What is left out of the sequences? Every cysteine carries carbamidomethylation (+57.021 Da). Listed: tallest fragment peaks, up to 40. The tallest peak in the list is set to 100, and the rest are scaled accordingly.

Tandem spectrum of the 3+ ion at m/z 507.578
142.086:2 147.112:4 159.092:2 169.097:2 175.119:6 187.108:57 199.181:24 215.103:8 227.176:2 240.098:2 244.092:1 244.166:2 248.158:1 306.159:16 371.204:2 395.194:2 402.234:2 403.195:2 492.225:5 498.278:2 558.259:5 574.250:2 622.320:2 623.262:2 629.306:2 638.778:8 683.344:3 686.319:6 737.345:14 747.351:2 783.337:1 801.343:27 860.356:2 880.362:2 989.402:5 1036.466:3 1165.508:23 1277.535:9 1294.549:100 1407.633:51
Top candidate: IIEEREQMGEMR
Chance of being right: 0.99
Modifications: none
Formula: C61H105N19O22S2
Matched intensity: 61%
Protein's organism: Caenorhabditis elegans
Order not fixed by the main ion series: E6-Q7, G9-E10
Ion assignments: {"y1": 175.119, "a2": 199.181, "b2": 227.176, "y2": 306.159, "y4": 492.225, "y9-18^2+": 574.250, "y5": 623.262, "y10-18^2+": 638.778, "y7": 880.362, "y8": 1036.466, "y9": 1165.508, "y10-17": 1277.535, "y10": 1294.549, "y11": 1407.633}

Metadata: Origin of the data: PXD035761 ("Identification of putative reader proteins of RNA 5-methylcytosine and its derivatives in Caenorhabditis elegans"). The sample originates from Caenorhabditis elegans. Sample conditions: material: whole worm lysate, RNA bait pulldown; time: gravid adult; medium: NGM plates with E. coli HB101. The enzyme used for digestion was trypsin. Mass spectrometer: Q Exactive. Peaks come from MaxQuant's processed lists, in which most multiply charged fragments are given as 1+.